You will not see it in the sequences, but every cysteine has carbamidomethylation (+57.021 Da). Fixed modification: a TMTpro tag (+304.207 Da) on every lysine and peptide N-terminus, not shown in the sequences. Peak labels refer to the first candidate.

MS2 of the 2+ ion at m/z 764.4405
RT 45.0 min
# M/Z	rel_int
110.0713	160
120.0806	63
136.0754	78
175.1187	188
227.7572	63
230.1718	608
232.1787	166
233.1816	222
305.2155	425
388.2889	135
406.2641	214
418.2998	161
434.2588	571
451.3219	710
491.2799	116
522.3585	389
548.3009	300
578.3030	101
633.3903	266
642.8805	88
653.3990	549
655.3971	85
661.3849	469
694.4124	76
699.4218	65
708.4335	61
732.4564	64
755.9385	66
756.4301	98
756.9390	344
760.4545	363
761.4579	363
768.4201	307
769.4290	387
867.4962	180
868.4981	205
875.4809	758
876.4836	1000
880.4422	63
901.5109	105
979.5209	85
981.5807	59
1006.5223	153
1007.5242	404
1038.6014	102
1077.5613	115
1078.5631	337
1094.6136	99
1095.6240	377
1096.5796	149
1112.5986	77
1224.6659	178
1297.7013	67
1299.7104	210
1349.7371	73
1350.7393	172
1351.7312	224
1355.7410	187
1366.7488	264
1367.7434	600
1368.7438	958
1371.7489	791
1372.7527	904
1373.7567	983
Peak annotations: cleaved tag = 305.2155; a1 = 406.2641; b1 = 434.2588; y1 = 451.3219; b2 = 491.2799; y2 = 522.3585; b3 = 548.3009; a4 = 633.3903; y3 = 653.3990; b4 = 661.3849; a5 = 732.4564; b5 = 760.4545; y4 = 768.4201; y5 = 867.4962; b6 = 875.4809; b7 = 1006.5223; b8 = 1077.5613; y8 = 1094.6136
Leading candidate: EGGLVDMAK (0.99)
Mods: only the fixed ones
Formula: C54[13C]14H116N12[15N]4O20S
Calculated monoisotopic mass: 1526.8624 Da
Error: +2.7 ppm
Matched intensity: 33%
Protein: Biorientation of chromosomes in cell division protein 1-like 1 (BOD1L1, Q8NFC6)

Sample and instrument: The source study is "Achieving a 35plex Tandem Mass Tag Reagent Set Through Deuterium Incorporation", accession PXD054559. The biological material was derived from Homo sapiens. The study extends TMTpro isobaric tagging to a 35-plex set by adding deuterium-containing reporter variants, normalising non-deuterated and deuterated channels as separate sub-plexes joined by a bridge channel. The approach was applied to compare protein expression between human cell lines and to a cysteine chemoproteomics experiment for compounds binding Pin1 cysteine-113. Conditions of this sample: material: cells. The protein sample was treated with trypsin for digestion. Dissociation method: HCD.